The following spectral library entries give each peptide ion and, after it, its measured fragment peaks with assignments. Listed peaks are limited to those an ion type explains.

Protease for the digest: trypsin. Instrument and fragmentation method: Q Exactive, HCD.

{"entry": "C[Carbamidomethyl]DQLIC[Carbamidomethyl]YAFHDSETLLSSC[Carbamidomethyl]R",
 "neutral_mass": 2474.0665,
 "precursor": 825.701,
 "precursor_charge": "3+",
 "peaks": {"923.399": [10000, "y15++"],"404.124": [9551, "b3"],"979.941": [9346, "y16++"],"1036.485": [4641, "y17++"],"517.207": [4524, "b4"],"1167.530": [4187, "y10"],"276.065": [4011, "b2"],"509.214": [3977, "y4"],"622.298": [3350, "y5"],"1304.590": [3201, "y11"],"1052.506": [2930, "y9"],"843.382": [2690, "y14++"],"652.799": [2537, "y11++"],"1092.000": [2311, "y18-NH3++"],"836.431": [2261, "y7"],"1451.662": [2145, "y12"],"1100.512": [1814, "y18++"],"761.851": [1737, "y13++"],"175.119": [1614, "y1"],"914.892": [1572, "y15-NH3++"],"726.333": [1550, "y12++"],"735.385": [1514, "y6"],"387.098": [1393, "b3-NH3"],"395.139": [1392, "internal C[Carbamidomethyl]YA"],"489.209": [1316, "a4"],"500.180": [1188, "b4-NH3"],"422.181": [1094, "y3"],"1522.694": [1094, "y13"],"965.474": [1008, "y8"],"630.289": [956, "b5"],"914.390": [934, "y15-H2O++"],"1158.027": [928, "y19++"],"201.123": [896, "internal LS"],"242.150": [867, "internal QL"],"819.691": [858, "precursor-H2O+++"],"357.177": [730, "internal DQL"],"248.070": [704, "a2"],"244.093": [699, "internal DQ"],"471.200": [696, "internal AFHD"],"274.122": [694, "internal IC[Carbamidomethyl]"],"1091.511": [667, "y18-H2O++"]}}
How sure: near certain, 99%

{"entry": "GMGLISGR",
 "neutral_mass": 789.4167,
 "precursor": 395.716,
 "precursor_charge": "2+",
 "peaks": {"86.097": [10000, "imm(L/I)"],"602.361": [2411, "y6"],"175.119": [2384, "y1"],"432.258": [1761, "y4"],"161.074": [1443, "a2"],"319.172": [938, "y3"],"189.069": [834, "b2"],"246.091": [764, "b3"],"158.093": [665, "y1-NH3"],"104.053": [569, "imm(M)"],"112.087": [355, "imm(R-NH3)"]}}
How sure: very likely, 95%